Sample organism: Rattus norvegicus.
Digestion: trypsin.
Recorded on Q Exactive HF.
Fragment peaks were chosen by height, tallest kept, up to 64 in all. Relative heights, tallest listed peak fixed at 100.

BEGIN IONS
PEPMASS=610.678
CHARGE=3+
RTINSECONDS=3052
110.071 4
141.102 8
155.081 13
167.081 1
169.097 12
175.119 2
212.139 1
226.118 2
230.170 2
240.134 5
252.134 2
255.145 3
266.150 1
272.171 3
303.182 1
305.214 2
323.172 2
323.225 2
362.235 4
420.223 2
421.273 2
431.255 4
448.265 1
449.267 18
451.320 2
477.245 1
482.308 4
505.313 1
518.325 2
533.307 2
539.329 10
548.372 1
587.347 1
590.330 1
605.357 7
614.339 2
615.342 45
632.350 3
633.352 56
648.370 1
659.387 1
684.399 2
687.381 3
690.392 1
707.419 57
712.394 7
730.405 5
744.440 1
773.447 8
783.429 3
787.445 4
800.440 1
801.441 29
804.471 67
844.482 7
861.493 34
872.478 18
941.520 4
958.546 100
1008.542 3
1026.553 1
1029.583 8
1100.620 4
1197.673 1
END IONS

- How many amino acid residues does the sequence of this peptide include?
  17 residues in total.

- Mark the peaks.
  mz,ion
141.102,PA-CO internal
155.081,PG internal
169.097,PA internal
175.119,y1
226.118,APG internal
240.134,PAA internal
252.134,PGP internal
255.145,y2-NH3
266.150,PPA internal
272.171,y2
305.214,whole tag
323.172,APGP internal
362.235,b1
420.223,PGPPA internal
421.273,a2
449.267,b2
477.245,PGPPAG internal
482.308,y4
518.325,a3
533.307,PPAGPL internal
539.329,y5
605.357,a4
615.342,b4-H2O
633.352,b4
690.392,y7-NH3
707.419,y7
712.394,b5-H2O
730.405,b5
773.447,a6
783.429,b6-H2O
787.445,y8-NH3
801.441,b6
804.471,y8
844.482,a7
861.493,y9
872.478,b7
941.520,y10-NH3
958.546,y10
1008.542,b9-H2O
1026.553,b9
1029.583,y11
1100.620,y12
1197.673,y13

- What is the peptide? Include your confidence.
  {"(+304.21)-GSPSPAAPGPPAGPLPR": "near certain"}

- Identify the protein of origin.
  Capping protein regulator and myosin 1 linker 2 (Carmil2, A0A8I6AF10), residues 950 to 966.